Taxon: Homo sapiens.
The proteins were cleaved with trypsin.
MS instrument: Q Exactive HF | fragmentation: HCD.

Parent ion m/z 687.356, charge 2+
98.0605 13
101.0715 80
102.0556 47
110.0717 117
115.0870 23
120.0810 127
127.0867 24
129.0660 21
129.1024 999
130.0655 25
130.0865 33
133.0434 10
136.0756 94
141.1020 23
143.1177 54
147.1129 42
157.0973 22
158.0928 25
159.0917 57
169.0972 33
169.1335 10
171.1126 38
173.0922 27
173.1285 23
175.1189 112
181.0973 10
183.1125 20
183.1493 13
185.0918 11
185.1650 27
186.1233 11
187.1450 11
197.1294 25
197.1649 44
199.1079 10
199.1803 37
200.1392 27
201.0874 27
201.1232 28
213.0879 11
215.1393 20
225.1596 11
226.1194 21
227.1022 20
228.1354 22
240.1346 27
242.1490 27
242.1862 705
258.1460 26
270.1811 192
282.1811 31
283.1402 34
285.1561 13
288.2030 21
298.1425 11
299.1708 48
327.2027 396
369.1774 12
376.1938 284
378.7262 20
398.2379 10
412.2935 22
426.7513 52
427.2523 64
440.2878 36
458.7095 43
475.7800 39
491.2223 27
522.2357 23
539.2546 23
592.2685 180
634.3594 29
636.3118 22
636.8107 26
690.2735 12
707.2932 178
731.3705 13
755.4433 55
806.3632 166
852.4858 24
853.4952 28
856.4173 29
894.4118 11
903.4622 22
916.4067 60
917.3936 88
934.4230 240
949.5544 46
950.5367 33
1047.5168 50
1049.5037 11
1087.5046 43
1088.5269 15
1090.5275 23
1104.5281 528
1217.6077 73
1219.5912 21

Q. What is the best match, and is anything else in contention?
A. (cam)-VLGIQVDTDGSGR (good)

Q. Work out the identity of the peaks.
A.
- 129.1024: a1
- 242.1862: a2
- 1104.5281: y11
- 327.2027: b3
- 376.1938: y4
- 934.4230: y9
- 270.1811: b2
- 592.2685: y6
- 707.2932: y7
- 806.3632: y8
- 175.1189: y1
- 917.3936: y9-17
- 101.0715: imm(Q)
- 1217.6077: y12
- 916.4067: y9-18
- 143.1177: LG-28 internal
- 299.1708: GIQ internal
- 1087.5046: y11-17
- 458.7095: y9-18^2+
- 171.1126: LG internal
- 440.2878: b4
- 491.2223: y5
- 242.1490: IQ internal
- 200.1392: QV-28 internal
- 158.0928: y1-17
- 228.1354: QV internal
- 412.2935: a4
- 157.0973: b1
- 690.2735: y7-17
- 398.2379: GIQV internal

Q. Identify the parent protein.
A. DNA replication licensing factor MCM5 (MCM5, P33992), residues 296 to 308.

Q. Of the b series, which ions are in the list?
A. b1, b2, b3 and b4.

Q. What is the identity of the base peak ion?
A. You are looking at a1 at m/z 129.1024, which corresponds to the first residue (V), charge 1+, minus CO.